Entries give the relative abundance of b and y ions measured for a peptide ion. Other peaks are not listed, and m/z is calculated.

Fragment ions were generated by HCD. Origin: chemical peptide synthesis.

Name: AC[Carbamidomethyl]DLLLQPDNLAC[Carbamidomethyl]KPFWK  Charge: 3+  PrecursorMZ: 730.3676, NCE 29
moz: 147.113, rel_int: 841, label: y1
moz: 232.075, rel_int: 2846, label: b2
moz: 333.192, rel_int: 814, label: y2
moz: 347.102, rel_int: 6337, label: b3
moz: 460.186, rel_int: 2331, label: b4
moz: 468.742, rel_int: 187, label: y7(2+)
moz: 480.261, rel_int: 207, label: y3
moz: 525.284, rel_int: 116, label: y8(2+)
moz: 573.270, rel_int: 1564, label: b5
moz: 577.313, rel_int: 2406, label: y4
moz: 582.305, rel_int: 683, label: y9(2+)
moz: 639.819, rel_int: 351, label: y10(2+)
moz: 686.354, rel_int: 734, label: b6
moz: 688.345, rel_int: 9999, label: y11(2+)
moz: 705.408, rel_int: 522, label: y5
moz: 752.374, rel_int: 1490, label: y12(2+)
moz: 808.916, rel_int: 3342, label: y13(2+)
moz: 814.413, rel_int: 300, label: b7
moz: 865.439, rel_int: 2939, label: y6
moz: 865.458, rel_int: 2939, label: y14(2+)
moz: 911.466, rel_int: 125, label: b8
moz: 922.000, rel_int: 849, label: y15(2+)
moz: 936.476, rel_int: 1833, label: y7
moz: 979.514, rel_int: 2092, label: y16(2+)
moz: 1049.560, rel_int: 355, label: y8
moz: 1059.529, rel_int: 142, label: y17(2+)
moz: 1163.603, rel_int: 502, label: y9
moz: 1278.630, rel_int: 242, label: y10
moz: 1375.683, rel_int: 4892, label: y11
moz: 1503.741, rel_int: 257, label: y12

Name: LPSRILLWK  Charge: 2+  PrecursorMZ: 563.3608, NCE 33
moz: 147.113, rel_int: 4763, label: y1
moz: 211.144, rel_int: 369, label: b2
moz: 284.184, rel_int: 273, label: b5(2+)
moz: 333.192, rel_int: 3818, label: y2
moz: 340.726, rel_int: 770, label: b6(2+)
moz: 397.268, rel_int: 212, label: b7(2+)
moz: 446.276, rel_int: 762, label: y3
moz: 454.277, rel_int: 883, label: b4
moz: 490.308, rel_int: 390, label: b8(2+)
moz: 506.819, rel_int: 6132, label: y8(2+)
moz: 567.361, rel_int: 984, label: b5
moz: 680.445, rel_int: 4668, label: b6
moz: 793.529, rel_int: 9999, label: b7
moz: 915.577, rel_int: 1277, label: y7
moz: 979.609, rel_int: 3925, label: b8
moz: 1012.630, rel_int: 2829, label: y8

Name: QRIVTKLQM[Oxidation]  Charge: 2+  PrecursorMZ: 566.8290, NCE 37
moz: 166.053, rel_int: 4567, label: y1
moz: 285.167, rel_int: 1711, label: b2
moz: 294.112, rel_int: 1825, label: y2
moz: 398.251, rel_int: 794, label: b3
moz: 407.196, rel_int: 683, label: y3
moz: 420.277, rel_int: 2619, label: b7(2+)
moz: 484.306, rel_int: 1384, label: b8(2+)
moz: 497.319, rel_int: 2863, label: b4
moz: 598.367, rel_int: 3764, label: b5
moz: 636.339, rel_int: 807, label: y5
moz: 726.462, rel_int: 9999, label: b6
moz: 735.407, rel_int: 372, label: y6
moz: 839.546, rel_int: 4887, label: b7
moz: 967.605, rel_int: 1152, label: b8

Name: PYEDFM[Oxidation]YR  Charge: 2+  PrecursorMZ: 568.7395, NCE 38
moz: 175.119, rel_int: 9999, label: y1
moz: 261.123, rel_int: 4938, label: b2
moz: 338.182, rel_int: 2174, label: y2
moz: 390.166, rel_int: 811, label: b3
moz: 632.286, rel_int: 2173, label: y4
moz: 747.313, rel_int: 1950, label: y5
moz: 876.356, rel_int: 3005, label: y6
moz: 1039.419, rel_int: 2147, label: y7

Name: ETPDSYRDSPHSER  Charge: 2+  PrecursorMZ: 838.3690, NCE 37
moz: 175.119, rel_int: 3552, label: y1
moz: 391.194, rel_int: 1124, label: y3
moz: 528.253, rel_int: 934, label: y4
moz: 617.284, rel_int: 9999, label: y10(2+)
moz: 625.305, rel_int: 1933, label: y5
moz: 712.337, rel_int: 4658, label: y6
moz: 723.324, rel_int: 2413, label: y12(2+)
moz: 773.848, rel_int: 1833, label: y13(2+)
moz: 827.364, rel_int: 1792, label: y7
moz: 849.374, rel_int: 848, label: b7
moz: 964.401, rel_int: 2086, label: b8

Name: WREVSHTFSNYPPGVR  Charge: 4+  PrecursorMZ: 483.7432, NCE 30
moz: 175.119, rel_int: 712, label: y1
moz: 214.634, rel_int: 220, label: y4(2+)
moz: 263.161, rel_int: 3166, label: y5(2+)
moz: 331.209, rel_int: 828, label: y3
moz: 398.198, rel_int: 607, label: b6(2+)
moz: 428.262, rel_int: 9999, label: y4
moz: 448.722, rel_int: 1723, label: b7(2+)
moz: 522.257, rel_int: 1247, label: b8(2+)
moz: 525.314, rel_int: 5048, label: y5
moz: 565.773, rel_int: 1242, label: b9(2+)
moz: 571.299, rel_int: 433, label: b4
moz: 622.794, rel_int: 6327, label: b10(2+)
moz: 658.331, rel_int: 163, label: b5
moz: 681.333, rel_int: 316, label: y12(2+)
moz: 704.326, rel_int: 2240, label: b11(2+)
moz: 795.389, rel_int: 618, label: y14(2+)
moz: 795.390, rel_int: 618, label: b6
moz: 896.437, rel_int: 234, label: b7

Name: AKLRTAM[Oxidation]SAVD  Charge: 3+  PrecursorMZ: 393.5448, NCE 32
moz: 134.045, rel_int: 9999, label: y1
moz: 200.139, rel_int: 531, label: b2
moz: 233.113, rel_int: 831, label: y2
moz: 321.208, rel_int: 590, label: b6(2+)
moz: 394.726, rel_int: 2445, label: b7(2+)
moz: 438.242, rel_int: 3103, label: b8(2+)
moz: 469.325, rel_int: 177, label: b4
moz: 473.761, rel_int: 1171, label: b9(2+)
moz: 570.372, rel_int: 239, label: b5
moz: 641.409, rel_int: 650, label: b6
moz: 788.445, rel_int: 652, label: b7
moz: 875.477, rel_int: 610, label: b8
moz: 946.514, rel_int: 1265, label: b9

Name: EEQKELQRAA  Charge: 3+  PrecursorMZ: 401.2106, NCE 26
moz: 161.092, rel_int: 316, label: y2
moz: 279.672, rel_int: 330, label: y5(2+)
moz: 317.193, rel_int: 3239, label: y3
moz: 408.240, rel_int: 3740, label: y7(2+)
moz: 445.252, rel_int: 9999, label: y4
moz: 472.270, rel_int: 962, label: y8(2+)
moz: 558.336, rel_int: 2900, label: y5
moz: 687.378, rel_int: 1888, label: y6

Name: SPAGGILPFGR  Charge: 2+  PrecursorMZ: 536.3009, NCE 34
moz: 175.119, rel_int: 3259, label: y1
moz: 185.092, rel_int: 6401, label: b2
moz: 232.140, rel_int: 485, label: y2
moz: 256.129, rel_int: 3437, label: b3
moz: 313.151, rel_int: 1210, label: b4
moz: 370.172, rel_int: 1057, label: b5
moz: 379.209, rel_int: 513, label: y3
moz: 476.262, rel_int: 8359, label: y4
moz: 483.256, rel_int: 1648, label: b6
moz: 492.785, rel_int: 3628, label: y10(2+)
moz: 589.346, rel_int: 5571, label: y5
moz: 596.340, rel_int: 541, label: b7
moz: 702.430, rel_int: 1488, label: y6
moz: 759.451, rel_int: 2998, label: y7
moz: 816.473, rel_int: 9999, label: y8
moz: 887.510, rel_int: 8700, label: y9

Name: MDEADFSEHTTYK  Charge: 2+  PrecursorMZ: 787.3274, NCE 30
moz: 147.113, rel_int: 3276, label: y1
moz: 247.075, rel_int: 9999, label: b2
moz: 310.176, rel_int: 3393, label: y2
moz: 376.117, rel_int: 8417, label: b3
moz: 411.224, rel_int: 1271, label: y3
moz: 512.271, rel_int: 1943, label: y4
moz: 562.181, rel_int: 1457, label: b5
moz: 599.772, rel_int: 1348, label: y10(2+)
moz: 649.330, rel_int: 2134, label: y5
moz: 664.294, rel_int: 3454, label: y11(2+)
moz: 721.807, rel_int: 3520, label: y12(2+)
moz: 778.373, rel_int: 1992, label: y6
moz: 865.405, rel_int: 7582, label: y7
moz: 1012.473, rel_int: 7319, label: y8
moz: 1127.500, rel_int: 6918, label: y9
moz: 1198.537, rel_int: 5839, label: y10
moz: 1327.580, rel_int: 1454, label: y11
moz: 1442.607, rel_int: 1584, label: y12